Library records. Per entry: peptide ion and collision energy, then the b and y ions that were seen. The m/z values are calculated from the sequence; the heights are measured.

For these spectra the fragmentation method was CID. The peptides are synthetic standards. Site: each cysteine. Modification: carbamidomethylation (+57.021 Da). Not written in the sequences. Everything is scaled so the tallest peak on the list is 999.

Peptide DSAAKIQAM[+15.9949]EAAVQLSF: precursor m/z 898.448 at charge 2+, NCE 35
253.118|7 [y2]
274.103|9 [b3]
345.140|23 [b4]
366.202|42 [y3]
393.211|5 [b8²⁺]
466.729|10 [b9²⁺]
473.235|43 [b5]
494.261|293 [y4]
531.250|19 [b10²⁺]
566.769|52 [b11²⁺]
586.320|115 [b6]
593.329|139 [y5]
602.287|162 [b12²⁺]
651.822|214 [b13²⁺]
664.366|73 [y6]
714.378|256 [b7]
715.851|247 [b14²⁺]
726.382|33 [y13²⁺]
735.404|58 [y7]
761.900|37 [y14²⁺]
772.393|999 [b15²⁺]
785.415|117 [b8]
797.419|86 [y15²⁺]
815.909|597 [b16²⁺]
840.935|99 [y16²⁺]
864.446|95 [y8]
932.451|102 [b9]
1011.482|85 [y9]
1061.493|101 [b10]
1082.519|149 [y10]
1132.530|211 [b11]
1203.567|309 [b12]
1210.577|67 [y11]
1302.636|890 [b13]
1323.661|48 [y12]
1430.694|140 [b14]
1451.756|10 [y13]
1522.793|2 [y14]
1543.778|11 [b15]
1593.830|1 [y15]
1630.811|5 [b16]

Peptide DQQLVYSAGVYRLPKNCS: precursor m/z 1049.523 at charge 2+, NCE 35
372.151|155 [b3]
380.123|40 [y3]
485.235|268 [b4]
508.218|76 [y4]
584.304|172 [b5]
597.308|10 [y10²⁺]
605.271|681 [y5]
676.343|19 [y12²⁺]
718.355|222 [y6]
747.367|95 [b6]
747.391|95 [b13²⁺]
757.875|70 [y13²⁺]
795.917|24 [b14²⁺]
807.409|115 [y14²⁺]
834.399|49 [b7]
859.965|60 [b15²⁺]
863.951|108 [y15²⁺]
874.456|359 [y7]
905.436|50 [b8]
916.986|200 [b16²⁺]
927.980|149 [y16²⁺]
962.458|95 [b9]
992.009|999 [y17²⁺]
997.002|302 [b17²⁺]
1037.520|378 [y8]
1061.526|47 [b10]
1136.588|198 [y9]
1193.609|775 [y10]
1224.589|37 [b11]
1264.647|404 [y11]
1351.679|765 [y12]
1380.691|404 [b12]
1493.775|972 [b13]
1514.742|894 [y13]
1590.828|23 [b14]
1613.810|232 [y14]
1718.922|80 [b15]
1726.895|72 [y15]
1832.965|4 [b16]
1854.953|11 [y16]

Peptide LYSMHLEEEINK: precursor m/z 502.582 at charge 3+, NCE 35
147.113|4 [y1]
252.145|2 [y4²⁺]
261.156|17 [y2]
277.155|205 [b2]
316.647|4 [b5²⁺]
316.666|4 [y5²⁺]
364.187|26 [b3]
373.189|10 [b6²⁺]
374.240|22 [y3]
381.187|4 [y6²⁺]
437.710|51 [b7²⁺]
437.729|51 [y7²⁺]
495.227|1 [b4]
502.231|1 [b8²⁺]
503.282|3 [y4]
506.259|69 [y8²⁺]
566.753|9 [b9²⁺]
571.779|37 [y9²⁺]
615.295|999 [y10²⁺]
623.295|8 [b10²⁺]
632.286|69 [b5]
632.325|69 [y5]
680.316|11 [b11²⁺]
696.827|436 [y11²⁺]
745.370|4 [b6]
761.368|46 [y6]
874.413|34 [b7]
874.452|34 [y7]
1003.455|1 [b8]
1011.511|8 [y8]
1132.498|4 [b9]
1142.551|1 [y9]
1229.583|1 [y10]
1245.582|1 [b10]

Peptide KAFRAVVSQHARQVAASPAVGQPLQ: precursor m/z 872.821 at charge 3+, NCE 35
260.160|13 [y2]
287.677|1 [b5²⁺]
337.211|4 [b6²⁺]
347.208|1 [b3]
357.213|379 [y3]
430.261|3 [b8²⁺]
485.272|17 [y4]
494.290|3 [b9²⁺]
503.309|4 [b4]
542.293|57 [y5]
562.820|20 [b10²⁺]
574.346|6 [b5]
598.338|36 [b11²⁺]
641.362|46 [y6]
673.414|5 [b6]
676.389|26 [b12²⁺]
712.399|15 [y7]
740.418|38 [b13²⁺]
772.483|33 [b7]
789.952|148 [b14²⁺]
809.452|246 [y8]
815.445|125 [y16²⁺]
859.515|5 [b8]
860.990|305 [b16²⁺]
879.474|9 [y17²⁺]
896.484|240 [y9]
904.506|303 [b17²⁺]
922.990|11 [y18²⁺]
953.032|23 [b18²⁺]
967.521|30 [y10]
972.524|10 [y19²⁺]
987.573|14 [b9]
1022.058|4 [y20²⁺]
1038.085|999 [b20²⁺]
1038.558|999 [y11]
1057.577|12 [y21²⁺]
1124.632|133 [b10]
1135.627|6 [y22²⁺]
1137.626|9 [y12]
1195.669|3 [b11]
1244.680|9 [y24²⁺]
1265.685|7 [y13]
1351.771|1 [b12]
1421.786|4 [y14]
1479.829|1 [b13]
1492.823|3 [y15]
1578.898|1 [b14]
1757.941|1 [y17]

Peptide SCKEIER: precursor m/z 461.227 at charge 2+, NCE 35
175.119|138 [y1]
248.070|293 [b2]
253.107|2 [b4²⁺]
273.648|4 [y4²⁺]
304.162|103 [y2]
309.649|6 [b5²⁺]
337.695|224 [y5²⁺]
374.171|12 [b6²⁺]
376.165|56 [b3]
417.246|603 [y3]
417.711|603 [y6²⁺]
505.208|142 [b4]
546.288|831 [y4]
618.292|66 [b5]
674.383|999 [y5]
747.334|99 [b6]
834.414|6 [y6]

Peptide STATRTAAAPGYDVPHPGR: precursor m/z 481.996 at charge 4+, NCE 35
156.089|3 [y4³⁺]
165.100|3 [y3²⁺]
175.119|14 [y1]
189.087|32 [b2]
221.463|5 [y6³⁺]
232.140|2 [y2]
233.630|35 [y4²⁺]
259.140|2 [b5²⁺]
260.124|3 [b3]
282.156|35 [y5²⁺]
314.159|3 [y8³⁺]
329.193|24 [y3]
331.690|132 [y6²⁺]
333.167|16 [y9³⁺]
345.182|36 [b7²⁺]
361.172|8 [b4]
365.517|889 [y10³⁺]
380.701|44 [b8²⁺]
389.196|123 [y11³⁺]
389.204|123 [y7²⁺]
412.876|11 [y12³⁺]
416.220|338 [b9²⁺]
436.555|29 [y13³⁺]
464.746|176 [b10²⁺]
466.252|84 [y4]
470.237|148 [y14³⁺]
493.257|21 [b11²⁺]
499.246|41 [y9²⁺]
517.273|18 [b5]
547.773|999 [y10²⁺]
555.953|106 [y16³⁺]
563.305|73 [y5]
565.281|53 [b17³⁺]
574.788|28 [b12²⁺]
579.632|573 [y17³⁺]
583.291|92 [y11²⁺]
584.288|30 [b18³⁺]
618.321|3 [b6]
618.810|152 [y12²⁺]
632.302|24 [b13²⁺]
654.328|19 [y13²⁺]
662.373|17 [y6]
681.836|4 [b14²⁺]
689.358|22 [b7]
730.362|5 [b15²⁺]
760.395|34 [b8]
777.400|3 [y7]
798.892|7 [b16²⁺]
831.432|164 [b9]
833.426|14 [y16²⁺]
928.485|1 [b10]
985.506|1 [b11]

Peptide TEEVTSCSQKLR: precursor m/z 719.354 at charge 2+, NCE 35
231.098|102 [b2]
288.203|57 [y2]
360.140|280 [b3]
396.213|6 [y6²⁺]
416.298|95 [y3]
439.729|39 [y7²⁺]
459.209|92 [b4]
490.253|211 [y8²⁺]
539.787|305 [y9²⁺]
544.357|83 [y4]
560.256|39 [b5]
604.309|728 [y10²⁺]
631.389|165 [y5]
632.298|56 [b11²⁺]
647.288|24 [b6]
668.830|46 [y11²⁺]
791.419|237 [y6]
807.319|14 [b7]
878.451|593 [y7]
894.351|7 [b8]
979.499|999 [y8]
1022.410|20 [b9]
1078.567|230 [y9]
1150.505|10 [b10]
1207.610|144 [y10]
1263.589|70 [b11]
1336.653|4 [y11]

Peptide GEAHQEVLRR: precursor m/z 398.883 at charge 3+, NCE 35
166.114|11 [y2²⁺]
175.119|157 [y1]
187.071|200 [b2]
222.656|17 [y3²⁺]
258.108|30 [b3]
262.117|10 [b5²⁺]
272.190|244 [y4²⁺]
331.220|53 [y2]
376.172|19 [b7²⁺]
444.304|40 [y3]
469.270|608 [y7²⁺]
504.789|999 [y8²⁺]
510.765|126 [b9²⁺]
523.226|117 [b5]
543.373|33 [y4]
569.310|62 [y9²⁺]
652.269|53 [b6]
672.415|3 [y5]
864.421|4 [b8]

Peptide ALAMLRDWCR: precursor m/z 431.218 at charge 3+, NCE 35
175.119|2 [y1]
185.128|78 [b2]
256.166|14 [b3]
261.118|2 [y3²⁺]
328.699|7 [b6²⁺]
335.150|1 [y2]
386.213|3 [b7²⁺]
387.206|7 [b4]
396.682|8 [y5²⁺]
453.224|40 [y6²⁺]
500.290|2 [b5]
518.744|88 [y7²⁺]
521.229|4 [y3]
554.263|999 [y8²⁺]
559.268|2 [b9²⁺]
610.805|26 [y9²⁺]
636.256|35 [y4]
656.391|1 [b6]
771.418|1 [b7]

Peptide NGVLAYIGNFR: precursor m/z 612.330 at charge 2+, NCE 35
172.072|3 [b2]
175.119|4 [y1]
271.140|416 [b3]
303.672|1 [y5²⁺]
322.187|61 [y2]
384.224|143 [b4]
385.203|20 [y6²⁺]
420.722|6 [y7²⁺]
436.230|135 [y3]
455.261|148 [b5]
477.264|23 [y8²⁺]
493.252|470 [y4]
526.798|34 [y9²⁺]
606.336|208 [y5]
618.325|47 [b6]
731.409|218 [b7]
769.399|546 [y6]
788.430|66 [b8]
840.436|561 [y7]
902.473|38 [b9]
953.520|999 [y8]
1049.542|18 [b10]
1052.589|15 [y9]
1109.610|2 [y10]